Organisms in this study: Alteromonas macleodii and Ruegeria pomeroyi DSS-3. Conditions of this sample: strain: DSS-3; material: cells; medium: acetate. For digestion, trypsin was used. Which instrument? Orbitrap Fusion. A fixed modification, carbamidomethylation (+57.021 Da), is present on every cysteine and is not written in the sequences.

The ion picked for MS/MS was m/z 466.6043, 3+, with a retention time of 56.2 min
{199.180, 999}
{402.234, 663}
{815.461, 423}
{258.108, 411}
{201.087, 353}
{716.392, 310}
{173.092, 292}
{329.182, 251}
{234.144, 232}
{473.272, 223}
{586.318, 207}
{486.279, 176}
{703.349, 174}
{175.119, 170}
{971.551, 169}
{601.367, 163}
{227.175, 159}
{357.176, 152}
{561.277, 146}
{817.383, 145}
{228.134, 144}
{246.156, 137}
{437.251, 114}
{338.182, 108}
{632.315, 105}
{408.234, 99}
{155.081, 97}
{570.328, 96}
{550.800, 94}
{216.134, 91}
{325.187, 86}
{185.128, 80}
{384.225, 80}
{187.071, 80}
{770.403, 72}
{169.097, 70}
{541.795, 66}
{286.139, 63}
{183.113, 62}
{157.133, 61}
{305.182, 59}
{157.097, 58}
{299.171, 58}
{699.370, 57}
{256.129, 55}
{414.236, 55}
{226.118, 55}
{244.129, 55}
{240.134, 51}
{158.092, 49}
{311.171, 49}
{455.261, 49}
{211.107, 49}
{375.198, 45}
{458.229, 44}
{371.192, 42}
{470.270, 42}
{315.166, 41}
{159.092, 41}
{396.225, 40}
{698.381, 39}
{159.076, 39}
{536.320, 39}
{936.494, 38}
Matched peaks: int(GV) at 157.097 | int(IA-CO) at 157.133 | int(AS) at 159.076 | int(AP) at 169.097 | int(AE-CO) at 173.092 | int(IA) at 185.128 | int(EG) at 187.071 | a2 at 199.180 | int(AE) at 201.087 | y2-H2O at 216.134 | b2 at 227.175 | y5-H2O++ at 228.134 | y2 at 234.144 | int(APA) at 240.134 | int(DK) at 244.129 | int(PAS) at 256.129 | int(AEG) at 258.108 | int(EGV) at 286.139 | y3 at 305.182 | int(DKA) at 315.166 | int(AEGV) at 357.176 | int(IAEG) at 371.192 | y4-H2O at 384.225 | y4 at 402.234 | y8++ at 408.234 | int(VDKA) at 414.236 | y5-H2O at 455.261 | y5 at 473.272 | y10++ at 486.279 | y11-H2O++ at 541.795 | y11++ at 550.800 | y12++ at 586.318 | y6 at 601.367 | y7-H2O at 698.381 | y7-NH3 at 699.370 | y7 at 716.392 | y8 at 815.461 | y10 at 971.551
Rank 1: LIAEGVVDKAPASK
Certainty: firm
Mods: none
Formula: C62H108N16O20
Monoisotopic mass: 1396.7926 Da
Precursor error: -1.1 ppm
Matched intensity: 74%
Backbone bonds with an ion: 10 of 13
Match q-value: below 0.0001
Protein match: DNA-3-methyladenine glycosylase I (SPO1129, Q5LUC5)
Residues: 175-188
Organism: Ruegeria pomeroyi
Observed mass: 1396.791 Da